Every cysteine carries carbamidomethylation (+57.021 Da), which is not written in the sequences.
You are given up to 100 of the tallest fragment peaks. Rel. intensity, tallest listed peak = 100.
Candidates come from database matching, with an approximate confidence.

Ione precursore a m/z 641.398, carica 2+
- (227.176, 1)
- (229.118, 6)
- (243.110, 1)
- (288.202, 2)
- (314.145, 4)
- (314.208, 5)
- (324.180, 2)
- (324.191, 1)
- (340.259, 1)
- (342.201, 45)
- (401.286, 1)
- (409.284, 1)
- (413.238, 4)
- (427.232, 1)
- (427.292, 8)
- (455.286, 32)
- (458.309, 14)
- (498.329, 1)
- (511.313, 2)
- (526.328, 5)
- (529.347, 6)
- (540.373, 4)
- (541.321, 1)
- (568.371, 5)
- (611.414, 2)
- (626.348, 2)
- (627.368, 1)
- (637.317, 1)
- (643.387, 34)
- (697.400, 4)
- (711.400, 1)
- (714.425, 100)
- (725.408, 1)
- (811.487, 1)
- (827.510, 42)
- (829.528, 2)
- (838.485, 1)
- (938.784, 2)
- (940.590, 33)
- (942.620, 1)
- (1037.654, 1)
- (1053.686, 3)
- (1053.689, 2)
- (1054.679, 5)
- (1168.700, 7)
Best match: IDILIANAGILR (near certain, 99%)
Theoretical neutral mass: 1280.7816 Da
Matched intensity: 89%
Cleavages seen: 10 of 11
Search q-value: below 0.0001
Observed mass: 1280.781 Da
Fragment ions:
internal IL	227.176
b2	229.118
internal NAG	243.110
y2	288.202
internal ANAG	314.145
a3	314.208
b3-H2O	324.191
internal ILI	340.259
b3	342.201
y3	401.286
a4	427.292
b4	455.286
y4	458.309
y5	529.347
a5	540.373
b5	568.371
y6	643.387
y7-NH3	697.400
y7	714.425
y8	827.510
y9	940.590
y10	1053.686
y11	1168.700

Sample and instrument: The biological source of the sample is Caulobacter vibrioides NA1000. Experimental condition: strain: NA1000; material: whole cells. Cleavage enzyme: trypsin. Tandem mass spectra were obtained on timsTOF Pro.